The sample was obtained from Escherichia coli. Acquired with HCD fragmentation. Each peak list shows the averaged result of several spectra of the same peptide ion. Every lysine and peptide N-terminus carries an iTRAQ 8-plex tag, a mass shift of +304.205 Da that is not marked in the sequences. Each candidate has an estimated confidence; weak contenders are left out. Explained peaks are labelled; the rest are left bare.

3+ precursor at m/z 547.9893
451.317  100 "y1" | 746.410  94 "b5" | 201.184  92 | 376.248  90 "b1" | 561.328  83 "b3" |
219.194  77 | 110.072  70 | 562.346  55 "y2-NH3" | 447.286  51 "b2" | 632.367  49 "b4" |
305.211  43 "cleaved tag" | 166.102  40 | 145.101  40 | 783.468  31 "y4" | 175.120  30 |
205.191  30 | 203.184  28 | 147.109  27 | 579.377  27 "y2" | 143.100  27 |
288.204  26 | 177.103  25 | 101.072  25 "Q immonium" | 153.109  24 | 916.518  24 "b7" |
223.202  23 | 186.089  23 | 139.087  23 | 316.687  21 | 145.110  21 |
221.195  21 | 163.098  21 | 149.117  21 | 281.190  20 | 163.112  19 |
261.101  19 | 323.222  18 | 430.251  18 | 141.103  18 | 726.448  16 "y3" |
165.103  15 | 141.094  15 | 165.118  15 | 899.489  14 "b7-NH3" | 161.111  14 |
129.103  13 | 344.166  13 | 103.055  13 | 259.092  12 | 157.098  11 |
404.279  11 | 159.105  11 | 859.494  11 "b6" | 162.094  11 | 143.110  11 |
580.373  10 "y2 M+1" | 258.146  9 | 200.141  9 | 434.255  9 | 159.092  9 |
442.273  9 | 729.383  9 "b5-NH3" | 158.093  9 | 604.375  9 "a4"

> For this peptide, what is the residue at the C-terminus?
That is lysine (K).

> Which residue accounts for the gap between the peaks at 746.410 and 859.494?
The step is 113.084; leucine or isoleucine (L/I) has residue mass 113.084 and matches it.

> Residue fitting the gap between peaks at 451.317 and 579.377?
The residue mass of glutamine (Q) is 128.059, which matches the gap of 128.060.

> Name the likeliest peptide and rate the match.
AANANLGFQK
Reliability: 99%

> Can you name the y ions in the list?
y1, y2, y3 and y4.

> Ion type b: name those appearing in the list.
b1, b2, b3, b4, b5, b6 and b7.

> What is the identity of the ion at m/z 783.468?
m/z 783.468 is assigned as y4, that is, the last 4 residues (GFQK), charge 1+.